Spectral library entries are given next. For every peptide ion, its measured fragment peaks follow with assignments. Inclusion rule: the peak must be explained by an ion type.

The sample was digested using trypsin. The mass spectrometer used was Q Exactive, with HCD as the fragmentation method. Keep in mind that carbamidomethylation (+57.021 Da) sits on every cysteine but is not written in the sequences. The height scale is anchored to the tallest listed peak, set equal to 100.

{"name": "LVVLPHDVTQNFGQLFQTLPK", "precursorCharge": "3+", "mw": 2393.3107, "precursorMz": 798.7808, "ms2": [[173.128,6,"VT-CO internal"],[183.149,16,"LP-CO internal"],[185.165,100,"a2"],[186.087,11,"GQ internal"],[187.144,8,"TL-CO internal"],[197.128,8,"TL-H2O internal"],[201.123,15,"VT internal"],[211.144,11,"LP internal"],[212.103,13,"TQ-H2O internal"],[213.160,81,"b2"],[215.139,9,"TL internal"],[226.155,14,"y2-H2O"],[230.113,9,"TQ internal"],[234.124,6,"NF-CO internal"],[235.119,20,"PH internal"],[244.165,81,"y2"],[253.093,7,"HD internal"],[262.118,6,"NF internal"],[276.134,10,"FQ internal"],[299.171,6,"GQL internal"],[312.228,40,"b3"],[333.156,7,"FGQ internal"],[350.147,20,"PHD internal"],[357.249,52,"y3"],[359.171,12,"FQT-H2O internal"],[377.182,12,"FQT internal"],[449.214,11,"PHDV internal"],[458.297,11,"y4"],[490.266,8,"LFQT internal"],[586.356,11,"y5"],[678.321,8,"PHDVTQ internal"],[733.426,21,"y6"],[846.504,15,"y7"],[873.520,7,"b8"],[974.567,6,"b9"],[1031.587,22,"y9"],[1216.665,12,"b11"]]}
Certainty: confident, 99%

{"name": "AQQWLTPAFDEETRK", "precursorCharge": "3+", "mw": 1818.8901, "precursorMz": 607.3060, "ms2": [[129.102,50,"y1-H2O"],[130.086,21,"y1-NH3"],[147.113,31,"y1"],[159.091,29,"imm(W)"],[183.076,48,"b2-NH3"],[200.103,57,"b2"],[300.170,15,"a3"],[328.161,18,"b3"],[546.770,91,"y9²⁺"],[597.291,27,"y10²⁺"],[597.795,27,"y10²⁺ isotope"],[662.346,27,"y5"],[777.372,30,"y6"],[924.440,29,"y7"],[995.480,17,"y8"],[1092.531,100,"y9"],[1193.579,24,"y10"]]}
Certainty: confident, 99%

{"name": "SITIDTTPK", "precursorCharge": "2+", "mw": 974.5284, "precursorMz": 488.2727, "ms2": [[70.066,17,"imm(P)"],[74.061,5,"imm(T)"],[84.081,13,"imm(K-NH3)"],[86.097,69,"imm(L/I)"],[88.040,3,"imm(D)"],[101.108,1,"imm(K)"],[129.102,20,"y1-H2O"],[130.086,6,"y1-NH3"],[147.113,12,"y1"],[173.128,100,"a2"],[187.144,15,"IT-CO internal"],[201.123,21,"b2"],[215.139,6,"IT internal"],[217.082,1,"DT internal"],[226.155,3,"y2-H2O"],[229.119,2,"ID internal"],[244.165,23,"y2"],[284.161,4,"b3-H2O"],[302.171,3,"b3"],[312.155,1,"TID-H2O internal"],[330.166,2,"TID internal"],[345.213,3,"y3"],[446.262,3,"y4"],[561.286,6,"y5"],[674.372,2,"y6"],[775.418,8,"y7"]]}
Certainty: confident, 99%

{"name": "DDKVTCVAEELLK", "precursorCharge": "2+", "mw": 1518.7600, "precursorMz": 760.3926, "ms2": [[129.102,100,"y1-H2O"],[130.086,12,"y1-NH3"],[147.113,20,"y1"],[242.186,3,"y2-H2O"],[260.197,11,"y2"],[330.129,4,"AEE internal"],[341.145,10,"b3-H2O"],[359.155,11,"b3"],[361.153,5,"VTC internal"],[373.280,7,"y3"],[430.230,4,"a4"],[440.214,13,"b4-H2O"],[443.215,2,"AEEL internal"],[458.224,26,"b4"],[502.323,7,"y4"],[559.273,3,"b5"],[631.367,4,"y5"],[645.360,6,"y11²⁺"],[702.402,8,"y6"],[702.872,3,"y12²⁺"],[801.469,5,"y7"],[818.368,3,"b7"],[961.501,10,"y8"],[1062.549,31,"y9"],[1147.491,4,"b10"],[1161.619,10,"y10"]]}
Certainty: confident, 99%